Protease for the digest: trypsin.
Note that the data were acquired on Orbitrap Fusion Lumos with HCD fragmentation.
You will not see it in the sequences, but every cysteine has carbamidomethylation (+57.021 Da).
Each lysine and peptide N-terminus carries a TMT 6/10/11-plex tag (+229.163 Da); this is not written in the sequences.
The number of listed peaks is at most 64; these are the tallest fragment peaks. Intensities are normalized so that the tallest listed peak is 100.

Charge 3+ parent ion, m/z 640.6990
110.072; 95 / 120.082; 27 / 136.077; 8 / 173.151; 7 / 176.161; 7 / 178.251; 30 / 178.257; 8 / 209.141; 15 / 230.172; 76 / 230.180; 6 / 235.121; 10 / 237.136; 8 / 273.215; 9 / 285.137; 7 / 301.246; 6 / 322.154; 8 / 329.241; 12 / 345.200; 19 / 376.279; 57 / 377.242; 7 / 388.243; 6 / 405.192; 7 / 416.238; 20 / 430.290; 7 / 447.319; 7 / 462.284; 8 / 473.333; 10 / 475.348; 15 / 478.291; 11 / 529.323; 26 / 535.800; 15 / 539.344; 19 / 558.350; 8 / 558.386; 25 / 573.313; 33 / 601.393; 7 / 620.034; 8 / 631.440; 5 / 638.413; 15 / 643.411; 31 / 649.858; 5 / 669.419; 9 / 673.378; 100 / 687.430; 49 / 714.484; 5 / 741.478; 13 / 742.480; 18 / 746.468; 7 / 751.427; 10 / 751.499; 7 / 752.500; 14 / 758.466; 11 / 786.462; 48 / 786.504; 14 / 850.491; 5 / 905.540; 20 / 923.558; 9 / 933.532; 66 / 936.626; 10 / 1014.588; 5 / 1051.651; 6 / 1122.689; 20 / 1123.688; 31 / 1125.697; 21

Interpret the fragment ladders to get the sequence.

The neutral mass is 1919.075 Da for the 3+ precursor at m/z 640.6990.

y-ion ladder, read starting at the C-terminus, from H2O plus a proton (19.018):
y1 376.279: +357.261 = K(+229.16)
y2 475.348: +99.069 = V
y4 751.427: +276.079 = a gap, perhaps E + M(+15.99)
y5 850.491: +99.064 = V
Subtract the last y ion from the whole peptide (MH+): 1069.59 = a gap, not read here

Series: b; read from: N-terminus; start: a proton (1.007):
b1 329.241: +328.234 = V with the terminal +229.16
b2 430.290: +101.049 = T
b3 558.350: +128.060 = Q
b4 673.378: +115.028 = D
b5 786.462: +113.084 = L/I
b6 933.532: +147.070 = F

Between the cleavages of b 933.532 and y 850.491, by the precursor mass: 137.07 = H

Reading, N- to C-terminus: VTQDLFHV<276.079>VK (unresolved stretches are given as masses). L is written for L/I.

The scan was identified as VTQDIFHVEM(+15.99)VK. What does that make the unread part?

EM(+15.99) accounts for the 276.079 gap (calc. 276.078).
Total: 1919.059 Da calculated, 1919.075 Da from the precursor.

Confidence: confident
Peak labels: {"y1": 376.28, "y2": 475.35, "y4": 751.43, "y5": 850.49, "b1": 329.24, "b2": 430.29, "b3": 558.35, "b4": 673.38, "b5": 786.46, "b6": 933.53, "b7++": 535.80, "b9++": 649.86, "y3-CH4SO": 558.39, "y4-CH4SO": 687.43, "y5-CH4SO": 786.50, "y6-CH4SO": 923.56, "a1": 301.25, "a5": 758.47, "a6": 905.54, "immonium H": 110.07, "immonium F": 120.08, "whole tag": 230.17}